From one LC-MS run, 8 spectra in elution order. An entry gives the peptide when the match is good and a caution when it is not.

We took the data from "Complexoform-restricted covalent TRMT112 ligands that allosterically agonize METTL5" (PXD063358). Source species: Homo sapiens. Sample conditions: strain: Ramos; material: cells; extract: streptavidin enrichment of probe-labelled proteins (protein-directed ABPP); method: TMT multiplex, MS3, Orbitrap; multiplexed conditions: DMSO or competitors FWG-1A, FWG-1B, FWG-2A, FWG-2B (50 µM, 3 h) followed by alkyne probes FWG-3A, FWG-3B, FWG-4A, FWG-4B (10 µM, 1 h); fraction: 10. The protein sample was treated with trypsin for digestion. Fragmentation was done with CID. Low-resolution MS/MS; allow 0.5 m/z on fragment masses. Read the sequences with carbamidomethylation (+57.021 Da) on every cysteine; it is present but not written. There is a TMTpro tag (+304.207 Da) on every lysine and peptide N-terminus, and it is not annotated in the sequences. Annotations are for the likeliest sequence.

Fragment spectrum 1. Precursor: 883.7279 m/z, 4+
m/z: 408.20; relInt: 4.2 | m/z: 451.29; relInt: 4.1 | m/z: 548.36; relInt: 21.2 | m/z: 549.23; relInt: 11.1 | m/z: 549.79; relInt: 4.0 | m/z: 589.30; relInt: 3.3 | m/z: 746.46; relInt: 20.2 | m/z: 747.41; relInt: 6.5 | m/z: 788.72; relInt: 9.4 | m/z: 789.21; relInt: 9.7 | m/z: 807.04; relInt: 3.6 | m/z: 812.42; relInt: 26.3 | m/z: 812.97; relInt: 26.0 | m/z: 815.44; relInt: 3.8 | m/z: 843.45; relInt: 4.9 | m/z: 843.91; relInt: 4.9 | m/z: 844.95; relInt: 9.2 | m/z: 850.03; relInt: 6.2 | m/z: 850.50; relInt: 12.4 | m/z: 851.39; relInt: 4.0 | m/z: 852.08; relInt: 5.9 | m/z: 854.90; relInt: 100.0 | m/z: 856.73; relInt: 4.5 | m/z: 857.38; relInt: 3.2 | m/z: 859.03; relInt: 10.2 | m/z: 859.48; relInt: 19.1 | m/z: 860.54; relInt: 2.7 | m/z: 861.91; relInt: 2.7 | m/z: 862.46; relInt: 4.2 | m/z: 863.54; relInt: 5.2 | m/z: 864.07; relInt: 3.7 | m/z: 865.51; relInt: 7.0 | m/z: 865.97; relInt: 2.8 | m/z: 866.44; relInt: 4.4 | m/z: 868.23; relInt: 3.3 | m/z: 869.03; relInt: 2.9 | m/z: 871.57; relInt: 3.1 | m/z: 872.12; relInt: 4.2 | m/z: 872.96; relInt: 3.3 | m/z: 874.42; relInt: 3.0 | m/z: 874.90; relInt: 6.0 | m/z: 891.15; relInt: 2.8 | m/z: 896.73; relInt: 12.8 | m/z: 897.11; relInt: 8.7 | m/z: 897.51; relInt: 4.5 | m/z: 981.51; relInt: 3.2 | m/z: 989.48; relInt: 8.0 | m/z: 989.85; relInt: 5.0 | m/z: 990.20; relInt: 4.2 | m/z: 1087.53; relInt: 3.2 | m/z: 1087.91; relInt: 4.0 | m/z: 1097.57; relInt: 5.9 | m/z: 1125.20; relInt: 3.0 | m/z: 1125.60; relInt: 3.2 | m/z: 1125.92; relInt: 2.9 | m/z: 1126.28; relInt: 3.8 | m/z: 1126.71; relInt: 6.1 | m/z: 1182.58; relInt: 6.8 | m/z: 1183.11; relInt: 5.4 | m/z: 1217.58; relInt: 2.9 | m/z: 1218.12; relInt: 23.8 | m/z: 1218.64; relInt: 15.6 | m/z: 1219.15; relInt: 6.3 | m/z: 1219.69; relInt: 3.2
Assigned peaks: y1 451.29, y2 548.36, y4 746.46, y4 isotope 747.41, b14^3+ 789.21, b15^3+ 812.42, y5-H3PO4 815.44, b16^3+ 844.95, y19^3+ 854.90, precursor-H3PO4^4+ 859.48, b18-H3PO4^3+ 897.11, y7 1097.57, b15^2+ 1218.12
Top hit: KFSGFSAKPNNSGEAPSS[+79.9663]PTPK (medium) or KFSGFSAKPNNSGEAPS[+79.9663]SPTPK (very low)
These differ only in where the modification sits.
Protein match: DNA ligase 3 (LIG3, P49916); Location: 225-246; Taxon: Homo sapiens

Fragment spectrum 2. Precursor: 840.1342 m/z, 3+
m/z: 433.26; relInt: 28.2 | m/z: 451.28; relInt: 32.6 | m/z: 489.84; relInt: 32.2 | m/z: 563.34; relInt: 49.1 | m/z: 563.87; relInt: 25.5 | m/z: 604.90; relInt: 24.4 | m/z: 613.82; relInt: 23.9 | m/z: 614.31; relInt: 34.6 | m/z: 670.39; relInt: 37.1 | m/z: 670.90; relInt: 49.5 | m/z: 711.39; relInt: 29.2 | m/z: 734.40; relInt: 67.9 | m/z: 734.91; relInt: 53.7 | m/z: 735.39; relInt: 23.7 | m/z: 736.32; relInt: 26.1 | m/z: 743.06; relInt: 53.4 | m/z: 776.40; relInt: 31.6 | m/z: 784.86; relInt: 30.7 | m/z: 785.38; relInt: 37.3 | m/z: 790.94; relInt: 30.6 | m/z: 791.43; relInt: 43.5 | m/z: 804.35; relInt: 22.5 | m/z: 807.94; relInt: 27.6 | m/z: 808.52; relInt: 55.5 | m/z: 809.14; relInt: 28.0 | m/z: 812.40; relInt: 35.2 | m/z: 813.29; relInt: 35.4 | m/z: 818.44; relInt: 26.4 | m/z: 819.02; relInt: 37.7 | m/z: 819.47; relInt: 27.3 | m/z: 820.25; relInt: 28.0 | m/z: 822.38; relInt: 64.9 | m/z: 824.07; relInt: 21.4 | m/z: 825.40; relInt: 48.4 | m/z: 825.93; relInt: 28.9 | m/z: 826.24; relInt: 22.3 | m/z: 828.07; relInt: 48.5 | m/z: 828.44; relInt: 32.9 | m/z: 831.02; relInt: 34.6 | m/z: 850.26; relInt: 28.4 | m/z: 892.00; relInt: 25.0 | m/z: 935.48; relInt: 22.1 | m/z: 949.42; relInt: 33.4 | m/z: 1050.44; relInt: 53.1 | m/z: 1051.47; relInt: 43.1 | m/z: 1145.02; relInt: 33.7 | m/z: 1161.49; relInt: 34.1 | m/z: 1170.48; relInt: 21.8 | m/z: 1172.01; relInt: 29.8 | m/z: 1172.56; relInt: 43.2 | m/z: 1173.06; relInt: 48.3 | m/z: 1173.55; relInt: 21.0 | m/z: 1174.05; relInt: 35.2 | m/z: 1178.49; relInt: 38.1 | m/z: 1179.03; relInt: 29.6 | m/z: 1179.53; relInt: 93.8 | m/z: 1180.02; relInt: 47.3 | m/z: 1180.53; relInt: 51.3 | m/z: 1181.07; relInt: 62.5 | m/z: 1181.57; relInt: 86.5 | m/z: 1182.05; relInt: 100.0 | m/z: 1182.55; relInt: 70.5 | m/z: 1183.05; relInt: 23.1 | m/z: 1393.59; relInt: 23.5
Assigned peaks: b2^2+ 433.26, b3^2+ 489.84, b4^2+ 563.34, b5^2+ 613.82, b6^2+ 670.39, y7 736.32, b8^2+ 785.38, y8 850.26, b10^2+ 892.00, b11^2+ 935.48, y9 949.42, y10 1050.44, y10 isotope 1051.47, b16^2+ 1172.56, y11 1178.49
Top hit: KQLFTLQTVNSNGTSDR isolated at M+1 (fairly high)
PTMs: only the fixed ones; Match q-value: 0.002; Protein match: Ubiquitin carboxyl-terminal hydrolase 11 (USP11, P51784); Location: 714-730; Taxon: Homo sapiens

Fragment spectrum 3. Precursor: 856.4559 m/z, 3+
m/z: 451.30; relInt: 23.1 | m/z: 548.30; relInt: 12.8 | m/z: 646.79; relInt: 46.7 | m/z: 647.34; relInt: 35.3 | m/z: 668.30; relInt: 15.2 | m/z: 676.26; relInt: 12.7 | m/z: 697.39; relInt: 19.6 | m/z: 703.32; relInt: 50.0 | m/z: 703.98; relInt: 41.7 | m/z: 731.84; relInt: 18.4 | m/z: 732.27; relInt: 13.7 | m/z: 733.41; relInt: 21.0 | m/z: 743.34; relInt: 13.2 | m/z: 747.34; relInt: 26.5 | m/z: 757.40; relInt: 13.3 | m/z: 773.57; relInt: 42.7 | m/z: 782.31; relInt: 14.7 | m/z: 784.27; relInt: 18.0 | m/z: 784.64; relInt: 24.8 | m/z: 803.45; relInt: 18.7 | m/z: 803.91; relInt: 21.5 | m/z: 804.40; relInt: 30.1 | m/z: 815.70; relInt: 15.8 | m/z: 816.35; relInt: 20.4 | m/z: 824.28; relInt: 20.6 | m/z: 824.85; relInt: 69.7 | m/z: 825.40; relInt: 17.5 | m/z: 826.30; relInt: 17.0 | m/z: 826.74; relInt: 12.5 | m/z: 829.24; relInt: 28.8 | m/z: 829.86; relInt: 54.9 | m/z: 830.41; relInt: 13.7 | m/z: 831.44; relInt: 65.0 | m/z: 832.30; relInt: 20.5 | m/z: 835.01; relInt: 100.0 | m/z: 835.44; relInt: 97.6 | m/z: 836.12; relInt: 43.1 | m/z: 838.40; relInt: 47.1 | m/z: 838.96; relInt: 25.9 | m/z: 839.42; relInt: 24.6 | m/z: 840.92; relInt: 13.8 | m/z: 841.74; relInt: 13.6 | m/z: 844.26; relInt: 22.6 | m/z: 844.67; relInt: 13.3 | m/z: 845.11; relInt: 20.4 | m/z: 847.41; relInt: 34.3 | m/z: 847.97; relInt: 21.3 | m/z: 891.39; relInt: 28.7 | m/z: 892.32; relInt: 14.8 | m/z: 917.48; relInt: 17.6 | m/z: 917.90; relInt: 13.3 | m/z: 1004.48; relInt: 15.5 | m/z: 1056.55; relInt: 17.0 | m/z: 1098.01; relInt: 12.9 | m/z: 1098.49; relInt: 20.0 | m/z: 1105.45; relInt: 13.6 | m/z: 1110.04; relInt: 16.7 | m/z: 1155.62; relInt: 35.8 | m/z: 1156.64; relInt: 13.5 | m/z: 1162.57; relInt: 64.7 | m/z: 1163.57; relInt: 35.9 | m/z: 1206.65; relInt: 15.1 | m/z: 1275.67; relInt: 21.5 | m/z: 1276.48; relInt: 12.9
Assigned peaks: b8^2+ 646.79, b3 668.30, y6 676.26, b9^2+ 703.32, b10^2+ 731.84, y7 747.34, b11-H2O^2+ 773.57, a4 803.45, y8 804.40, b4 831.44, b4 isotope 832.30, b12^2+ 838.96, y9 891.39, y9 isotope 892.32, y10 1004.48, b6 1056.55, b18^2+ 1098.01, y11 1105.45, b7 1155.62, b7 isotope 1156.64, y12 1162.57, y12 isotope 1163.57, y13 1275.67, y13 isotope 1276.48
Top hit: TVYYPQVHLGTISGAGM[+15.9949]VRPT (high)
PTMs: oxidation on M17; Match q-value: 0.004; Protein match: Solute carrier family 25 member 33 (SLC25A33, Q9BSK2); Location: 48-68; Taxon: Homo sapiens; Cleavage: one end was not made by the enzyme

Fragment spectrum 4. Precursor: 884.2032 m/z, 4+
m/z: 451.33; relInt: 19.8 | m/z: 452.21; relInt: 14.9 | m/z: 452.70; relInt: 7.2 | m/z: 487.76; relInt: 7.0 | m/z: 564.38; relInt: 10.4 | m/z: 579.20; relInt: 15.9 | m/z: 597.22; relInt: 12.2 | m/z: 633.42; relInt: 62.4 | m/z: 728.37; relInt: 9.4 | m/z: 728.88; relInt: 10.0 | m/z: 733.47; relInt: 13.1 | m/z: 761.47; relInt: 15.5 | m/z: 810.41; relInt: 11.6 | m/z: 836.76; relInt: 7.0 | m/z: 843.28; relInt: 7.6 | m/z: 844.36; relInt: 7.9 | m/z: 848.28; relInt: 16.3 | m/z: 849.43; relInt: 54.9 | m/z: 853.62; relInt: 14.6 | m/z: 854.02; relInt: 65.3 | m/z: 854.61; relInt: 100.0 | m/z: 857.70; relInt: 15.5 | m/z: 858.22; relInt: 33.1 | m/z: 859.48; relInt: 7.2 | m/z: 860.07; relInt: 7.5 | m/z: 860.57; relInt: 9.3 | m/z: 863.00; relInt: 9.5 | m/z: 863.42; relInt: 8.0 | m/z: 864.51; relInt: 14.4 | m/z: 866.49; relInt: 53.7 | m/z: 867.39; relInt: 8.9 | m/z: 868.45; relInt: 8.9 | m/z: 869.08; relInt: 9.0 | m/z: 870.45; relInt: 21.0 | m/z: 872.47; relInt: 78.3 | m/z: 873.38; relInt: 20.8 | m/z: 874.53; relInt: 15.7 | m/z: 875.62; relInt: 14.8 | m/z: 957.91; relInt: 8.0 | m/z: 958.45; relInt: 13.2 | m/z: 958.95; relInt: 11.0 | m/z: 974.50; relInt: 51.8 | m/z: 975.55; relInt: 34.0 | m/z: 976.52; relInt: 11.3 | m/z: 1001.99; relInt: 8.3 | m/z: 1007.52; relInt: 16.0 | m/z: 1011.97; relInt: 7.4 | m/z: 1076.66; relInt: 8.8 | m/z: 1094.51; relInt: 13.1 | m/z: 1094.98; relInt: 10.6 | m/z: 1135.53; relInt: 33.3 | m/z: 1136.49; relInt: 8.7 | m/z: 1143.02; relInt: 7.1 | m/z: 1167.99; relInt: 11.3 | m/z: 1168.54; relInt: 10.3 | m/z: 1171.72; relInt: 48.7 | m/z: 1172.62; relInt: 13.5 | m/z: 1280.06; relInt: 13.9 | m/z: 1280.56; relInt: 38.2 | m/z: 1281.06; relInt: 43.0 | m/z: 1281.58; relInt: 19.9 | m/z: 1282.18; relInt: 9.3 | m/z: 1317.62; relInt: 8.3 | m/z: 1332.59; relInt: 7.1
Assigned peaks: b8^2+ 487.76, y13^2+ 728.88, b5 733.47, y15^2+ 836.76, y7-NH3 843.28, b16-H2O^2+ 849.43, b16^2+ 858.22, y7 860.57, y17^2+ 958.45, b8 974.50, y18^2+ 1001.99, y9 1094.51, y20^2+ 1094.98, y21^2+ 1167.99, y24^2+ 1281.06
Top hit: VGGTNLGAPGAFGQSPFSQPPAPPHQN[+0.9840]TFPPR (low) or VGGTNLGAPGAFGQSPFSQ[+0.9840]PPAPPHQNTFPPR (very low) or VGGTNLGAPGAFGQSPFSQPPAPPHQ[+0.9840]NTFPPR (very low)
These differ only in where the modification sits.

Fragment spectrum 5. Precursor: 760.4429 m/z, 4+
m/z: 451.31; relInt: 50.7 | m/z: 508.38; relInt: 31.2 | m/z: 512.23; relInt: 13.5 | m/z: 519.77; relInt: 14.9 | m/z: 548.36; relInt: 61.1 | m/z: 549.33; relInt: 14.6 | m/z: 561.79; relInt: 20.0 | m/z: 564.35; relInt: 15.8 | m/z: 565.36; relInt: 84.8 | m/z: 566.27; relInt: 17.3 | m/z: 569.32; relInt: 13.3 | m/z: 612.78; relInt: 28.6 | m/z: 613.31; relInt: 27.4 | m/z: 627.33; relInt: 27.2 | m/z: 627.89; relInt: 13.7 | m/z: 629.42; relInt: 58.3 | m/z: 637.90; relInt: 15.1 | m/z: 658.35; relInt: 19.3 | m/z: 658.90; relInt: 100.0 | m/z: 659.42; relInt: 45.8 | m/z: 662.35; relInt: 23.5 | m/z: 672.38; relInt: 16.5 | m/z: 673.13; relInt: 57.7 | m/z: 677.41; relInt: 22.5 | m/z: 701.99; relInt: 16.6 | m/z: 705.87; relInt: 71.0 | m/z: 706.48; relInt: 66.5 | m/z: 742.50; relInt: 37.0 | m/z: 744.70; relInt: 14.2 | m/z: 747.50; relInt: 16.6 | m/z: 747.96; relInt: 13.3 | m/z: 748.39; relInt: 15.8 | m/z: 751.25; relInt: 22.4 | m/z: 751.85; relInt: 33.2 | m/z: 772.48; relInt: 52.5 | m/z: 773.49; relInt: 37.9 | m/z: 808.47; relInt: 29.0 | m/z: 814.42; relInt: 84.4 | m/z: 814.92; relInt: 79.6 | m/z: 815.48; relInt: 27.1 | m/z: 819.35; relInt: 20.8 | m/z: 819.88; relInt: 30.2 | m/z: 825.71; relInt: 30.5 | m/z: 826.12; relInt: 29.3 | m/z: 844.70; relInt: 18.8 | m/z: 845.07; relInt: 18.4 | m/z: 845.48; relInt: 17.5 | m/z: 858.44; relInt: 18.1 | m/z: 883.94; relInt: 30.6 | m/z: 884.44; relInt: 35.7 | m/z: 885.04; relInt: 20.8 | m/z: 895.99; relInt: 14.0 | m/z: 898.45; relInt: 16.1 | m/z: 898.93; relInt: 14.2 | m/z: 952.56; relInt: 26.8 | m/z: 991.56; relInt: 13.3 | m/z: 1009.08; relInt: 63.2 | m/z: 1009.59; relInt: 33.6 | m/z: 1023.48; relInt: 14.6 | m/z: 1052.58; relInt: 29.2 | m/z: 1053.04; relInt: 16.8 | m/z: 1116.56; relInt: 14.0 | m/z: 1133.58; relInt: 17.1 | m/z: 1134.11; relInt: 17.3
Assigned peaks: y1 451.31, y6^2+ 519.77, y2 548.36, y2 isotope 549.33, y7^2+ 569.32, b3 659.42, y9^2+ 662.35, y10^2+ 705.87, b4 772.48, y4 773.49, b12^2+ 814.42, y12^2+ 819.88, b13^2+ 858.44, y13^2+ 884.44, y18^2+ 1134.11
Top hit: LLQLPSTTIENISVSVHQPQPK isolated at M+1 (fairly high)
PTMs: only the fixed ones; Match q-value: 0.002; Protein match: Ubiquitin-associated protein 2 (UBAP2, Q5T6F2); Location: 480-501; Taxon: Homo sapiens

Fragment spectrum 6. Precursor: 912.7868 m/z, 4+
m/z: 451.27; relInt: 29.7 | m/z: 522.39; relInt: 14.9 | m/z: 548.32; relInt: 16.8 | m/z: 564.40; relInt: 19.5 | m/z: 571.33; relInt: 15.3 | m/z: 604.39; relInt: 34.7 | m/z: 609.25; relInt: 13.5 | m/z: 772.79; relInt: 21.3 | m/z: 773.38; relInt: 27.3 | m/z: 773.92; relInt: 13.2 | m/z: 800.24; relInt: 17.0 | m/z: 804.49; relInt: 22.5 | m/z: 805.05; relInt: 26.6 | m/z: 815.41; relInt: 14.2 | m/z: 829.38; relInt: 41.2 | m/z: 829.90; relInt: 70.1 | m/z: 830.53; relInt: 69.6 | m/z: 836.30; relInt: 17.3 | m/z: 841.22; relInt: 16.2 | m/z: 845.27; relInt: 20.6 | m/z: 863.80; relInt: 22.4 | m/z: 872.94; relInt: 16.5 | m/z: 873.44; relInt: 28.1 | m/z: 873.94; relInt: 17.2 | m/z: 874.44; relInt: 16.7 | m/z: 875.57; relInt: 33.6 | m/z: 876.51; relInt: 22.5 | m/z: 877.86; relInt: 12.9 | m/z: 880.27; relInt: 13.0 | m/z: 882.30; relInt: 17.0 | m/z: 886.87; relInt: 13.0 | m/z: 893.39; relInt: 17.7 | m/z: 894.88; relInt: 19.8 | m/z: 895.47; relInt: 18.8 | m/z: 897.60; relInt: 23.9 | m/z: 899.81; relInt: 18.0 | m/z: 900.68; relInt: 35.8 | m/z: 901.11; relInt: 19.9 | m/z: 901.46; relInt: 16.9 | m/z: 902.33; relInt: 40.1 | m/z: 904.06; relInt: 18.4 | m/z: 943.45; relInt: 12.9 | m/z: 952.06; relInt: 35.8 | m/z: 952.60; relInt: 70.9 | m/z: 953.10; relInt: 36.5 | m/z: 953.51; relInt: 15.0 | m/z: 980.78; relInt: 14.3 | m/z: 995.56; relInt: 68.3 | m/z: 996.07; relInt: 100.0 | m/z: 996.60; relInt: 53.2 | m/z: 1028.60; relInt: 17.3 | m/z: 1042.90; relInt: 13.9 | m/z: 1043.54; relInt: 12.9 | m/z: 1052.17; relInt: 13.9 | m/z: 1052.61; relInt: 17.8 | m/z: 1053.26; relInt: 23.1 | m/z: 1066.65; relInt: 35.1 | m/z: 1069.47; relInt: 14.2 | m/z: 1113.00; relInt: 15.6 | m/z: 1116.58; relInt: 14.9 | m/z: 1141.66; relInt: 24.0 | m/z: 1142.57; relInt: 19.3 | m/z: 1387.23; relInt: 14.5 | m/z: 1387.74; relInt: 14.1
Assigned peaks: y1 451.27, y2 564.40, b3 604.39, y9^2+ 804.49, b12^2+ 829.90, b13^2+ 872.94, y5 875.57, y5 isotope 876.51, y12^2+ 952.06, y13^2+ 996.07, b7 1028.60, y14^2+ 1052.61, y23^3+ 1053.26, y15^2+ 1116.58, b8 1141.66, b8 isotope 1142.57, b20^2+ 1387.23
Top hit: EGLPVNNIFQQISPVVGDKQPTILK isolated at M+1 (medium) or EGLPVNNIFQQISPVVGDKQ[+0.9840]PTILK (very low)
Deamidation and a 13C precursor both add about 1 Da.

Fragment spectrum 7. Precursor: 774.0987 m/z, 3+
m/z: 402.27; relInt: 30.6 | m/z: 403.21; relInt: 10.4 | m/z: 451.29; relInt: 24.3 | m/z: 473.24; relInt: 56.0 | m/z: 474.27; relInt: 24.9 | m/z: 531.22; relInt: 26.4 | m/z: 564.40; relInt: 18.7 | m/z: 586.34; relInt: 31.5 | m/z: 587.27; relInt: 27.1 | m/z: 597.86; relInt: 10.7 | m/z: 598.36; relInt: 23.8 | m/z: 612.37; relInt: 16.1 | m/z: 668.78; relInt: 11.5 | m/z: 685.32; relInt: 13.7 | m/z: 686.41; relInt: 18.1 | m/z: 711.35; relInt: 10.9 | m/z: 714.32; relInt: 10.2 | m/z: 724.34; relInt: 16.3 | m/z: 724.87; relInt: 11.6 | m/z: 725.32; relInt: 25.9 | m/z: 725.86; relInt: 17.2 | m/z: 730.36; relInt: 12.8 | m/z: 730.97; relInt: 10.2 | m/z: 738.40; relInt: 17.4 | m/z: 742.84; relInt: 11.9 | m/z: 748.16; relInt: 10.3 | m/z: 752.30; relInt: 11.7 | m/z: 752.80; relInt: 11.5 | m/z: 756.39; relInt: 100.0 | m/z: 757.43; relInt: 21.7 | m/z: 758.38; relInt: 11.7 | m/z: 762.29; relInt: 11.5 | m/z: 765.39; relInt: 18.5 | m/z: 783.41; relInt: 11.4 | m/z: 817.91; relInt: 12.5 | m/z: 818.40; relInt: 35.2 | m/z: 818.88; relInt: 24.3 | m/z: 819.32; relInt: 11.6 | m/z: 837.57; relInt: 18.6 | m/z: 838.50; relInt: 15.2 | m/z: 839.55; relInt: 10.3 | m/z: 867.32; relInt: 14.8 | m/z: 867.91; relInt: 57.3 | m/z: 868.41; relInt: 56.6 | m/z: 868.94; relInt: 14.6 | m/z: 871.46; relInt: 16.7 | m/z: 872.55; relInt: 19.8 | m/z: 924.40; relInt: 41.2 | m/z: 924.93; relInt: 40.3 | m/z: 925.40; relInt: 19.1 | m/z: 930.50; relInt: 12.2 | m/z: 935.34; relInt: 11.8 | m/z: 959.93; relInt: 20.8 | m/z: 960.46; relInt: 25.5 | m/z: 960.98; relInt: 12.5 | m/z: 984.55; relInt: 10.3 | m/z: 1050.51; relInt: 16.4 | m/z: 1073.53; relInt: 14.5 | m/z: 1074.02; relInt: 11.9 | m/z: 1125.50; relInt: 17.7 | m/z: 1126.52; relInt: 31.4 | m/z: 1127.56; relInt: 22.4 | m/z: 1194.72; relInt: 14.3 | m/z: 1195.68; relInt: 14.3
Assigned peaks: y3 402.27, y3 isotope 403.21, y4 473.24, y5 586.34, y11^2+ 597.86, y6 685.32, b3 724.34, b9^2+ 724.87, y7-H2O 738.40, y7 756.39, y7 isotope 757.43, b11^2+ 818.40, b12^2+ 867.91, y8 871.46, b13^2+ 924.40, y9 984.55, b16^2+ 1073.53, b6 1125.50, y11 1194.72
Top hit: QQYLCQPLLDAVLANIR isolated at M+1 (medium) or QQYLCQ[+0.9840]PLLDAVLANIR (very low) or Q[+0.9840]QYLCQPLLDAVLANIR (very low)
Deamidation and a 13C precursor both add about 1 Da.
Protein match: Mediator of RNA polymerase II transcription subunit 15 (MED15, Q96RN5); Location: 614-630; Taxon: Homo sapiens

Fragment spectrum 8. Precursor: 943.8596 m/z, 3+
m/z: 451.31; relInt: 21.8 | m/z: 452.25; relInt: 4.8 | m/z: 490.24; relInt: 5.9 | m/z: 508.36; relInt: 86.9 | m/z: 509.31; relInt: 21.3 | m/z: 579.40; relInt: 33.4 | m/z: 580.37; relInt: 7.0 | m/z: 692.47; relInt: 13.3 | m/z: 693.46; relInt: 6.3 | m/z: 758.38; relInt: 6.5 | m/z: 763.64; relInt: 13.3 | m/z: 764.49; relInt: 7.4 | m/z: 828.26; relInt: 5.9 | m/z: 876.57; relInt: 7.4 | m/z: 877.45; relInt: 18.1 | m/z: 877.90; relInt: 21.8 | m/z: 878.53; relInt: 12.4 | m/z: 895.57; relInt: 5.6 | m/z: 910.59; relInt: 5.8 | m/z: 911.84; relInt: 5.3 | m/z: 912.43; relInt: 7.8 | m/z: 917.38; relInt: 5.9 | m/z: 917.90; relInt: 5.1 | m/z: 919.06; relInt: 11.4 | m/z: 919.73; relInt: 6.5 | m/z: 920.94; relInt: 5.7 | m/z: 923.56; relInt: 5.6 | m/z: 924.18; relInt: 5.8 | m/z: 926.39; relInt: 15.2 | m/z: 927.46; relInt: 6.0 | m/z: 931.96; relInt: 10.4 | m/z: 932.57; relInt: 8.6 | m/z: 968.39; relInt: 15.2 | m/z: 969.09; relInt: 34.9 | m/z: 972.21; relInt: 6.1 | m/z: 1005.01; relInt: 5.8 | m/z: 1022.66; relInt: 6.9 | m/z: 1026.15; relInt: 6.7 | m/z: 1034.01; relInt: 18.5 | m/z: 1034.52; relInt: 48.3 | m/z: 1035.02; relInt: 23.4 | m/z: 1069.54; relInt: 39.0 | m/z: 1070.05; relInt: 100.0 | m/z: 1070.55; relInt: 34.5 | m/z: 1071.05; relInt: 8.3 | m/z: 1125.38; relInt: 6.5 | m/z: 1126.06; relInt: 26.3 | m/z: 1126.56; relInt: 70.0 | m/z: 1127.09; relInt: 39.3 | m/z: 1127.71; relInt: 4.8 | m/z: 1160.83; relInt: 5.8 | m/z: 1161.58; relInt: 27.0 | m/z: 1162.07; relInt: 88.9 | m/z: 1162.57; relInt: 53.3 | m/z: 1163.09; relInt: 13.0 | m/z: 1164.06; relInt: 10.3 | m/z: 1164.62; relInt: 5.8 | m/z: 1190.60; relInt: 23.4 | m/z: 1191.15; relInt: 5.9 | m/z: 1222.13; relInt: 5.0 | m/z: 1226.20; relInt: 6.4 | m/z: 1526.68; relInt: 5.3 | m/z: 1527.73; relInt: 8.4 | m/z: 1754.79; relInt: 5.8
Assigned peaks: y1 451.31, y1 isotope 452.25, y2 508.36, y2 isotope 509.31, y3 579.40, y3 isotope 580.37, y4 692.47, y4 isotope 693.46, y5 763.64, y5 isotope 764.49, y6 876.57, b13^2+ 877.90, b15-H2O^2+ 968.39, b16^2+ 1034.52, b17^2+ 1070.05, b18^2+ 1126.56, b19^2+ 1162.07, b20^2+ 1190.60, b11 1526.68
Top hit: DLFESGNMTQVQVSLLALAGK (fairly high)
PTMs: only the fixed ones; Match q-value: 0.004; Protein match: Calponin-2 (CNN2, Q99439); Location: 110-130; Taxon: Homo sapiens; Cleavage: one end was not made by the enzyme